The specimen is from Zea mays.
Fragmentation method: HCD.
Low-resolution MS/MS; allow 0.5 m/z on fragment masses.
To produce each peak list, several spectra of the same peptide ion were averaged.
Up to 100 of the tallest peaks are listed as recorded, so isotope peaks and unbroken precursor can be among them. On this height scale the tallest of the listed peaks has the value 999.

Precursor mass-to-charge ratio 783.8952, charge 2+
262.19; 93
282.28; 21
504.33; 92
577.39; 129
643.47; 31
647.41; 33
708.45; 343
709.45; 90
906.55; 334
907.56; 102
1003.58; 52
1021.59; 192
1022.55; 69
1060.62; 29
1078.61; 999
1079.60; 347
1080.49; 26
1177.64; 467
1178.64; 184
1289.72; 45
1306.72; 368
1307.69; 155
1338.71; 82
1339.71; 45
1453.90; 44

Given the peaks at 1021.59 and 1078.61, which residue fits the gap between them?
Subtraction gives 57.02, which matches the residue mass of glycine (G) (57.02).

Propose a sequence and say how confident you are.
IFEVGDVVMLDSSR
ID confidence: very high

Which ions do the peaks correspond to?
262.19 [y2]; 577.39 [y5]; 643.47 [b6-H2O]; 708.45 [y6]; 709.45 [y6 M+1]; 906.55 [y8]; 907.56 [y8 M+1]; 1003.58 [y9-H2O]; 1021.59 [y9]; 1022.55 [y9 M+1]; 1060.62 [y10-H2O]; 1078.61 [y10]; 1079.60 [y10 M+1]; 1177.64 [y11]; 1178.64 [y11 M+1]; 1289.72 [y12-NH3]; 1306.72 [y12]; 1307.69 [y12 M+1]; 1453.90 [y13]